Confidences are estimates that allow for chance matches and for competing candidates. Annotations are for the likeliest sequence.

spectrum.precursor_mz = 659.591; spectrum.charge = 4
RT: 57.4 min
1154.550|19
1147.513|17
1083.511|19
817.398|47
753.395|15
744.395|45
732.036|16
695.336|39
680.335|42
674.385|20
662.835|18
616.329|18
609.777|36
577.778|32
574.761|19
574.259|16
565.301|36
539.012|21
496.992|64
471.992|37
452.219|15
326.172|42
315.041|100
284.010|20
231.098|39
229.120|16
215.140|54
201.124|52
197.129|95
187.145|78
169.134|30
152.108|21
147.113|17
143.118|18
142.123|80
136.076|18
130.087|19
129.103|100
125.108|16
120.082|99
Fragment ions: 129.103 [y1-H2O]; 120.082 [immonium F]; 197.129 [b2-H2O]; 187.145 [a2]; 215.140 [b2]; 201.124 [y2-NH3]; 817.398 [y7]; 326.172 [b3-H2O]; 680.335 [y6]; 231.098 [internal TE]; 565.301 [y5]; 609.777 [y11^2]; 577.778 [y11-CH4SO^2]; 130.087 [y1-NH3]; 1083.511 [y10-CH4SO]; 1154.550 [y11-CH4SO]; 574.761 [y10^2 M+1]; 616.329 [y6-CH4SO]; 147.113 [y1]; 1147.513 [y10]; 574.259 [y10^2]; 229.120 [internal EV]; 753.395 [y7-CH4SO]; 452.219 [y4]
Proposed sequence: LTEVSTLKDLFGLASNEHDLSM[Oxidation]AK, probability 90%
PTMs: oxidation on M22 | From protein: DCC-interacting protein 13-beta (APPL2, Q8NEU8) | Position in protein: 123-146 | Measured neutral mass: 2634.335 Da | Order taken from the database: L1-T2, E3-L13, S15-E17, S21-A23

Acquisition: Sample organism: Homo sapiens. The data were collected using HCD fragmentation.